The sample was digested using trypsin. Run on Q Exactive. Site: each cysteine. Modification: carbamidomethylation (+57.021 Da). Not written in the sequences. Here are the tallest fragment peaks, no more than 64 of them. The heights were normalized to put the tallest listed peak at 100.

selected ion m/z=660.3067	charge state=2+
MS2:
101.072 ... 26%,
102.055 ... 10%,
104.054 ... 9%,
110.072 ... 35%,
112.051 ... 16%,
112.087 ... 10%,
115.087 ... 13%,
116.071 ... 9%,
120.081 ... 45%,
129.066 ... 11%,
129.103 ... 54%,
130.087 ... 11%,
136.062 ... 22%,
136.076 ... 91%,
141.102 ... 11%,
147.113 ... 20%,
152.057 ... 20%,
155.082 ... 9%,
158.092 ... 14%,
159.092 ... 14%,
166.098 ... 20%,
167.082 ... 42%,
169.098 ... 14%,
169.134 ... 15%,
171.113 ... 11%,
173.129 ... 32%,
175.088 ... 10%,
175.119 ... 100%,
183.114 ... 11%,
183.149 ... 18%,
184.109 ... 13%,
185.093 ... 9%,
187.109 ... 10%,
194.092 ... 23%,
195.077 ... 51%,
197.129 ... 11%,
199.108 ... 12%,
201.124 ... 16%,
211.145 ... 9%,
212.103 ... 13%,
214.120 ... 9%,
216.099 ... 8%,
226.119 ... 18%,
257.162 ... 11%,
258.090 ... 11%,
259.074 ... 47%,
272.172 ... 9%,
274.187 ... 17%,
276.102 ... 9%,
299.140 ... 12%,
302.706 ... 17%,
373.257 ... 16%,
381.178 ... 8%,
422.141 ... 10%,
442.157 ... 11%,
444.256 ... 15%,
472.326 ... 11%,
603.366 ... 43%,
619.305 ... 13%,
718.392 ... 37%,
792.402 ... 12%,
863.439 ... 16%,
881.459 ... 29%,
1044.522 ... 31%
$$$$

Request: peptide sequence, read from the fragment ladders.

For the precursor at m/z 660.3067 in charge state 2+, the neutral mass is 1318.599 Da.

Stepping through the y ions from the C-terminus, beginning from water plus a proton (19.018):
y1 175.119: +156.101 = R
y2 274.187: +99.068 = V
y3 373.257: +99.070 = V
y4 472.326: +99.069 = V
y5 603.366: +131.040 = M
y6 718.392: +115.026 = D
y7 881.459: +163.067 = Y
y8 1044.522: +163.063 = Y
Final y -> MH+: 275.08 = maybe M(+15.99) + Q; order not shown

What the steps support is {275.08}YYDMVVVR; they leave the rest open.

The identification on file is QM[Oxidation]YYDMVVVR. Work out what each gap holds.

The gap of 275.08 is QM[Oxidation], calculated 275.094.
Peptide mass: 1318.605 Da (calculated).

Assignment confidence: confident, 99%
Assigned peaks:
a1 101.072
imm M 104.054
imm R-NH3 112.087
imm Y 136.076
y1-NH3 158.092
y1 175.119
b2-CH4SO 212.103
y2-NH3 257.162
b2-H2O 258.090
b2-NH3 259.074
y2 274.187
b2 276.102
y3 373.257
b3-NH3 422.141
y4 472.326
y5 603.366
y6 718.392
y7-H2O 863.439
y7 881.459
y8 1044.522